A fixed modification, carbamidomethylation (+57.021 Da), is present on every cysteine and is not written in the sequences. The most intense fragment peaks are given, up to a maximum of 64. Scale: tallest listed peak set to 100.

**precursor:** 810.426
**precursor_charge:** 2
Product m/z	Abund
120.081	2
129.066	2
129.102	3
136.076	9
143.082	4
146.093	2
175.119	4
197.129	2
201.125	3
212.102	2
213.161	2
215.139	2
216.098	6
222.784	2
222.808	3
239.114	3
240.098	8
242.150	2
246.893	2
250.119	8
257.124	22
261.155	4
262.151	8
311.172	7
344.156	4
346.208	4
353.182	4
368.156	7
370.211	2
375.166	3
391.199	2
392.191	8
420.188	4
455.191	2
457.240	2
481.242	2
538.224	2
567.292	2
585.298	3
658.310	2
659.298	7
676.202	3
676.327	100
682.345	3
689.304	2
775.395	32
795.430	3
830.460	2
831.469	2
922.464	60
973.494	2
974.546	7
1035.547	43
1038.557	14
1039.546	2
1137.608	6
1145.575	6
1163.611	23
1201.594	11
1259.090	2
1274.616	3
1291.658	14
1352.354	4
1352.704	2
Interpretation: LSQQQLFVPTSESR (prob. 99%)
Mods: none
Chemical formula: C70H114N20O24
Explained intensity: 68%
Backbone bonds with an ion: 10 of 13
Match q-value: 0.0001
Source protein: 37S ribosomal protein S35 (BJF96_g9462, A0A2J8EA56)
Position in protein: 181-194
Organism: Verticillium dahliae
Observed mass: 1618.837 Da
Annotated peaks: 175.119 [y1 +R], 262.151 [y2 +S], 391.199 [y3 +E], 676.327 [y6 +PTS], 775.395 [y7 +V], 922.464 [y8 +F], 1035.547 [y9 +L], 1163.611 [y10 +Q], 1291.658 [y11 +Q], 201.125 [b2 +LS], 457.240 [b4 +QQ], 585.298 [b5 +Q], 658.310 [y6-H2O], 659.298 [y6-NH3], 311.172 [b3-H2O], 567.292 [b5-H2O], 197.129 [internal VP], 216.098 [internal SQ], 242.150 [internal QL], 257.124 [internal QQ], 344.156 [internal SQQ], 370.211 [internal QQL], 120.081 [imm F]

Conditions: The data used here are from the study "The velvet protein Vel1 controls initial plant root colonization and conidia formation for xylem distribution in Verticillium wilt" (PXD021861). The sample comes from Verticillium dahliae JR2. The study characterises the four velvet proteins of the plant-pathogenic fungus Verticillium dahliae (Vel1, Vel2, Vel3, Vos1) in development, secondary metabolism and tomato infection. For the proteomics part, GFP-tagged velvet proteins were affinity-purified from vegetative mycelium with GFP-Trap beads and compared with free GFP and wild-type controls to find interaction partners. Experimental condition: strain: JR2; material: mycelium; medium: potato dextrose medium; time: 72 h growth; extract: GFP-Trap affinity pull-down. Proteolysis was carried out with trypsin. MS used: Q Exactive HF. The software merged each recognised isotope cluster into one peak at charge 1.